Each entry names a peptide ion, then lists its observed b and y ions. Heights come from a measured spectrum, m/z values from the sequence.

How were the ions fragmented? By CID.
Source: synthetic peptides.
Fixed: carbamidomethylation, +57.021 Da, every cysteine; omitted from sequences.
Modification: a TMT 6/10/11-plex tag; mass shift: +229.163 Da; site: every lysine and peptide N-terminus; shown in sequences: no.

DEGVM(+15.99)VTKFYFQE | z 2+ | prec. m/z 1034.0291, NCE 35
(345.20 483) b1;
(423.19 50) y3;
(474.24 533) b2;
(531.26 366) b3;
(586.25 67) y4;
(630.33 733) b4;
(645.85 50) y8²⁺;
(667.87 416) b8²⁺;
(719.37 50) y9²⁺;
(733.32 83) y5;
(741.41 533) b9²⁺;
(768.90 33) y10²⁺;
(777.37 766) b5;
(797.41 50) y11²⁺;
(822.94 899) b10²⁺;
(861.93 117) y12²⁺;
(876.43 283) b6;
(896.47 766) b11²⁺;
(960.50 999) b12²⁺;
(977.48 183) b7;
(1090.58 516) y6;
(1191.62 733) y7;
(1290.69 366) y8;
(1334.74 150) b8;
(1437.73 200) y9;
(1481.81 83) b9;
(1536.80 33) y10;
(1593.82 233) y11;
(1644.87 50) b10;
(1722.86 183) y12;
(1791.94 33) b11

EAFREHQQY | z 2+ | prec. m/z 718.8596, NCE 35
(310.14 10) y2;
(359.21 140) b1;
(367.21 20) b4²⁺;
(430.25 70) b2;
(431.73 40) b5²⁺;
(438.20 20) y3;
(500.26 230) b6²⁺;
(504.24 20) y7²⁺;
(539.76 20) y8²⁺;
(564.29 460) b7²⁺;
(575.26 110) y4;
(577.32 70) b3;
(628.32 999) b8²⁺;
(704.30 50) y5;
(733.42 70) b4;
(860.40 50) y6;
(862.46 130) b5;
(999.52 140) b6;
(1007.47 70) y7;
(1078.51 200) y8;
(1127.58 80) b7

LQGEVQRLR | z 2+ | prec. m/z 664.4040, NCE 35
(288.20 166) y2;
(343.25 389) b1;
(444.30 111) y3;
(471.31 444) b2;
(493.28 55) y8²⁺;
(520.81 666) b7²⁺;
(528.33 278) b3;
(572.36 111) y4;
(577.35 611) b8²⁺;
(657.38 999) b4;
(671.43 222) y5;
(756.45 333) b5;
(800.47 55) y6;
(857.50 278) y7;
(884.50 333) b6;
(985.55 222) y8;
(1040.60 222) b7;
(1153.69 500) b8

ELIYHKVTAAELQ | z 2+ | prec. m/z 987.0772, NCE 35
(359.21 40) b1;
(472.30 80) b2;
(585.38 100) b3;
(621.88 120) b6²⁺;
(671.42 120) b7²⁺;
(721.94 120) b8²⁺;
(748.44 150) b4;
(757.46 160) b9²⁺;
(792.98 200) b10²⁺;
(807.97 40) y12²⁺;
(857.50 999) b11²⁺;
(885.50 60) b5;
(914.04 629) b12²⁺;
(1088.65 60) y8;
(1225.71 60) y9;
(1242.76 50) b6;
(1341.83 30) b7;
(1388.77 60) y10;
(1501.86 20) y11;
(1614.94 10) y12

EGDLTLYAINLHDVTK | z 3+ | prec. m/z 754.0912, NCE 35
(359.21 40) b1;
(376.28 629) y1;
(414.74 310) y5²⁺;
(416.23 60) b2;
(471.28 60) y6²⁺;
(477.32 509) y2;
(528.31 90) y7²⁺;
(531.26 240) b3;
(576.39 629) y3;
(584.85 120) y8²⁺;
(620.37 70) y9²⁺;
(644.35 70) b4;
(691.42 999) y4;
(701.90 80) y10²⁺;
(785.43 180) b12²⁺;
(808.96 40) y12²⁺;
(828.48 709) y5;
(842.94 729) b13²⁺;
(858.48 420) b6;
(865.51 180) y13²⁺;
(892.48 280) b14²⁺;
(923.02 20) y14²⁺;
(941.56 140) y6;
(943.00 140) b15²⁺;
(951.53 70) y15²⁺;
(1021.54 240) b7;
(1055.60 190) y7;
(1092.58 390) b8;
(1168.69 30) y8;
(1205.66 180) b9;
(1239.73 30) y9;
(1319.70 130) b10;
(1432.79 170) b11

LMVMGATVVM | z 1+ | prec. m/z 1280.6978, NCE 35
(474.29 70) b2;
(573.36 130) b3;
(704.40 140) b4;
(761.43 130) b5;
(832.46 280) b6;
(933.51 390) b7;
(1032.58 430) b8;
(1131.65 999) b9

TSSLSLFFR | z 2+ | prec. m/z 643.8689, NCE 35
(322.19 70) y2;
(331.22 190) b1;
(335.19 20) y5²⁺;
(418.25 110) b2;
(435.25 20) y7²⁺;
(469.26 130) y3;
(505.28 240) b3;
(582.34 100) y4;
(618.37 270) b4;
(669.37 240) y5;
(705.40 679) b5;
(782.46 190) y6;
(818.48 999) b6;
(869.49 280) y7;
(956.52 639) y8;
(965.55 969) b7;
(1112.62 370) b8

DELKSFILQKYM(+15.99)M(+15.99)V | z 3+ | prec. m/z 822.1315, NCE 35
(265.12 23) y2;
(345.20 333) b1;
(412.16 23) y3;
(472.79 115) b4²⁺;
(474.24 138) b2;
(516.31 126) b5²⁺;
(530.77 57) y6²⁺;
(575.22 241) y4;
(587.32 92) b3;
(589.84 459) b6²⁺;
(643.86 80) y8²⁺;
(646.39 723) b7²⁺;
(702.93 999) b8²⁺;
(717.39 46) y9²⁺;
(760.91 23) y10²⁺;
(766.96 379) b9²⁺;
(932.48 276) y5;
(939.54 34) y11²⁺;
(944.58 57) b4;
(945.59 792) b10²⁺;
(996.08 333) y12²⁺;
(1027.12 207) b11²⁺;
(1031.61 23) b5;
(1060.54 253) y6;
(1100.64 241) b12²⁺;
(1173.62 161) y7;
(1174.15 92) b13²⁺;
(1178.68 46) b6;
(1286.70 34) y8;
(1291.77 92) b7;
(1404.85 34) b8;
(1433.77 11) y9;
(1520.81 11) y10;
(1532.91 11) b9

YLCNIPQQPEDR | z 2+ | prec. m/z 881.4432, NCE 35
(290.15 90) y2;
(393.23 210) b1;
(419.19 10) y3;
(491.75 20) y8²⁺;
(506.32 210) b2;
(516.24 250) y4;
(548.77 30) y9²⁺;
(628.79 20) y10²⁺;
(644.30 50) y5;
(666.35 150) b3;
(685.33 20) y11²⁺;
(772.36 50) y6;
(780.39 989) b4;
(869.41 999) y7;
(893.48 679) b5;
(982.50 160) y8;
(990.53 30) b6;
(1096.54 150) y9;
(1118.59 230) b7;
(1246.65 290) b8;
(1256.57 300) y10;
(1369.65 240) y11;
(1472.74 80) b10;
(1587.77 250) b11

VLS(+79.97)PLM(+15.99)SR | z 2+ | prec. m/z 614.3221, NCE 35
(175.12 20) y1;
(262.15 190) y2;
(329.24 300) b1;
(409.19 140) y3;
(442.32 260) b2;
(522.27 20) y4;
(619.32 999) y5;
(786.32 90) y6;
(819.46 220) b5;
(899.41 150) y7;
(966.49 170) b6;
(1053.53 30) b7

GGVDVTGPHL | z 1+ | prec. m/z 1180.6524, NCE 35
(344.21 20) b2;
(366.21 10) y3;
(423.24 30) y4;
(443.28 60) b3;
(524.28 80) y5;
(558.31 999) b4;
(623.35 200) y6;
(657.38 390) b5;
(738.38 130) y7;
(758.42 529) b6;
(815.45 579) b7;
(837.45 20) y8;
(894.47 130) y9;
(912.50 100) b8;
(1049.56 889) b9

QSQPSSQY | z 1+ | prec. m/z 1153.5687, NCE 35
(358.23 60) b1;
(445.26 160) b2;
(573.32 999) b3;
(581.26 200) y5;
(670.37 40) b4;
(709.32 20) y6;
(757.40 170) b5;
(796.35 10) y7;
(844.44 330) b6;
(972.49 949) b7